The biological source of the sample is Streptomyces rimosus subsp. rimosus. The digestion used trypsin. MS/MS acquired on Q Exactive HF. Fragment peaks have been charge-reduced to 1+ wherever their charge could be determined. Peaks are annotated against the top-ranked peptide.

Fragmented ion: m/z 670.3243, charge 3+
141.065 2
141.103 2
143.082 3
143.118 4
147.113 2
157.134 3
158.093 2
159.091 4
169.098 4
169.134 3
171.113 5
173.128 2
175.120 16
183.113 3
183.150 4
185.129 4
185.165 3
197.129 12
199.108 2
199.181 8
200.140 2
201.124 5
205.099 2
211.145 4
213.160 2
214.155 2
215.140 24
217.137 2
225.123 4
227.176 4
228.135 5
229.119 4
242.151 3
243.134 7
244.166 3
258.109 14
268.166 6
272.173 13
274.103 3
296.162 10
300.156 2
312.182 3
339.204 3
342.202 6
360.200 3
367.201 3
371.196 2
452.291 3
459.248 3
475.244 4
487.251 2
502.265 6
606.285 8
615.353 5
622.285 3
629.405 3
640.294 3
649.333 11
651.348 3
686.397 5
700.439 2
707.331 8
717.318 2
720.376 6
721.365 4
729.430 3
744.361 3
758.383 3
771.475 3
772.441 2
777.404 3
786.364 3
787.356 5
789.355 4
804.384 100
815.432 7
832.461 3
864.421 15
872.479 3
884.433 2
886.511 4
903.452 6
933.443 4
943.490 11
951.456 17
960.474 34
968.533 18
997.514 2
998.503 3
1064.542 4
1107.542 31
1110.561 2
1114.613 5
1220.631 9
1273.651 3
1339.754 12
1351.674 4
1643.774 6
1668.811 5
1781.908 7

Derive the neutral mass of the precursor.
It comes to 2007.951 Da, via (m/z − 1.00728) × 3.

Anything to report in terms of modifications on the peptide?
No modification to report.

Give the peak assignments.
175.120: y_1, 312.182: y_2, 475.244: y_3, 606.285: y_4, 707.331: y_5, 804.384: y_6, 903.452: y_7, 960.474: y_8, 1107.542: y_9, 1220.631: y_10, 1351.674: y_11, 243.134: b_2, 789.355: b_8, 158.093: y_1-NH3, 787.356: y_6-NH3, 225.123: b_2-H2O, 296.162: b_3-H2O, 367.201: b_4-H2O, 640.294: b_7-H2O, 215.140: a_2, 143.082: AA internal, 157.134: LA-CO internal, 169.134: VP-CO internal, 171.113: PT-CO internal, 185.129: LA internal, 197.129: VP internal, 199.108: PT internal, 205.099: FG internal, 258.109: AAD internal, 274.103: DGT internal, 371.196: LAAD internal

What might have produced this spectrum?
ELAADGTMLFGVPTMYHR
Estimated probability: 0.99

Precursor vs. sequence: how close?
Calculated m/z: 670.3255; error: -1.8 ppm.

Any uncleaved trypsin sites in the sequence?
Missed sites: 0.